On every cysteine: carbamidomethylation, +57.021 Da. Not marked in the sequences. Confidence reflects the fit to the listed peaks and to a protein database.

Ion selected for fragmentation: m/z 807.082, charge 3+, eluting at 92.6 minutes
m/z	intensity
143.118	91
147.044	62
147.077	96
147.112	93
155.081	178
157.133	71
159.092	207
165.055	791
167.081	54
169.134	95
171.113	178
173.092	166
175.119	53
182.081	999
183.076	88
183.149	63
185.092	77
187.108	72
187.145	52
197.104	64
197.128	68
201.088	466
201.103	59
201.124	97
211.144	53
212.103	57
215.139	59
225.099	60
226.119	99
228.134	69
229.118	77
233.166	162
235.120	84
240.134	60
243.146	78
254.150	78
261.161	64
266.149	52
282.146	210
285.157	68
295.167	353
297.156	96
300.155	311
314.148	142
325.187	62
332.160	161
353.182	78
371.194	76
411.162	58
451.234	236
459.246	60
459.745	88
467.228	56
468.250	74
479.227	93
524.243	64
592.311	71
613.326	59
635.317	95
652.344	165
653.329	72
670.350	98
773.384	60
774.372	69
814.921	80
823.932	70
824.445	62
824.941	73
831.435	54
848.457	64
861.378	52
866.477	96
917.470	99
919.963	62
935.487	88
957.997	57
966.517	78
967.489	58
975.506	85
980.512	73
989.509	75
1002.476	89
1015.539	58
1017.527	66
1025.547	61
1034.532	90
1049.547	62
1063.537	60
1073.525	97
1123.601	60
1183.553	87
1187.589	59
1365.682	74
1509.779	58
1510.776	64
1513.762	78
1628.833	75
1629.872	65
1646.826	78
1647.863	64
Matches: {"EAVANKGPVSVAIDASHPSFFLY": 0.99}
Formula: C112H167N27O33; Peptide ends: one end was not made by the enzyme
Assignments: y1 (182.081); b2 (201.088); y2 (295.167); b3 (300.155); b3-H2O (282.146); a2 (173.092); b7-H2O (652.344); PSF internal (332.160); PSF-H2O internal (314.148); b7 (670.350); b9 (866.477); PSFF internal (479.227); b2-H2O (183.076); b10-H2O (935.487); y10 (1183.553); b17-H2O^2 (814.921); b4-H2O (353.182); b17 (1646.826); GPV internal (254.150); b4 (371.194); b20^2 (989.509); b17-H2O (1628.833); b10-H2O^2 (468.250); b20-H2O^2 (980.512); b7-NH3 (653.329); PSFFL internal (592.311); b17^2 (823.932); VAN internal (285.157); b9-H2O (848.457); b16 M+1 (1510.776); y6 (773.384); b12 (1123.601); b6 (613.326); b16 (1509.779); DASH internal (411.162); b5-H2O (467.228)

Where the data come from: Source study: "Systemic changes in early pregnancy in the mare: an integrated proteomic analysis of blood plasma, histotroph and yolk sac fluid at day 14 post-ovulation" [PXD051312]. Sample: Equus caballus. Protease: trypsin. Frag. method: HCD.